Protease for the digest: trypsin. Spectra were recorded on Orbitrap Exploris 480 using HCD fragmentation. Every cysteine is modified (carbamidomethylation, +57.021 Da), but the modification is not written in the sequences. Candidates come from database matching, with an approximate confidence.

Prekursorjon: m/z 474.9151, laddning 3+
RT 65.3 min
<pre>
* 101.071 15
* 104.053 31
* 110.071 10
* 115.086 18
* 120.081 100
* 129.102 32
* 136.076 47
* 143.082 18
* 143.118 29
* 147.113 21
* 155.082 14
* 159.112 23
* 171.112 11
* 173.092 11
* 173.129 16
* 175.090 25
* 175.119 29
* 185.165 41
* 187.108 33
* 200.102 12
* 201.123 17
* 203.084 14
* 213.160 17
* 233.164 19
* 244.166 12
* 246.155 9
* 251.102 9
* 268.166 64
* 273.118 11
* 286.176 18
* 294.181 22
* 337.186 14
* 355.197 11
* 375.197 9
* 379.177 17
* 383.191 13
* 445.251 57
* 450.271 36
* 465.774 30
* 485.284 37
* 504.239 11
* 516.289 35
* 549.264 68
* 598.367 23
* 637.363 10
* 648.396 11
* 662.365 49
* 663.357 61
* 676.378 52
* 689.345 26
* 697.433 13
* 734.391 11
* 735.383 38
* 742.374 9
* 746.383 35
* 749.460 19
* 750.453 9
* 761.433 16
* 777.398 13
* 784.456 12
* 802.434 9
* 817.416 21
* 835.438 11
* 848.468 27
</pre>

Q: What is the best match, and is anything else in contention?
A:
- AASTGTVTAFAGAAAR (prob. 99%)

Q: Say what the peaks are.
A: a(2) at 115.086 | imm(F) at 120.081 | b(2) at 143.082 | y(1) at 175.119 | int. AGA at 200.102 | y(2) at 246.155 | y(5) at 445.251 | y(6) at 516.289 | y(7) at 663.357 | b(8) at 689.345 | y(8) at 734.391 | b(9)-H2O at 742.374 | y(9) at 835.438

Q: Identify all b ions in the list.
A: b2 and b8.

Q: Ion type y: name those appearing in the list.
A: y1, y2, y5, y6, y7, y8 and y9.

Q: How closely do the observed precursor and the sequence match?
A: That is an error of -2.0 ppm, since the calculated m/z is 474.9160.

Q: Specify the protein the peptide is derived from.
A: Vitamin B12-dependent ribonucleotide reductase (RL1945, Q1MHX2, Rhizobium johnstonii), residues 1146 to 1161 (not unique: other genes encoding it, 4).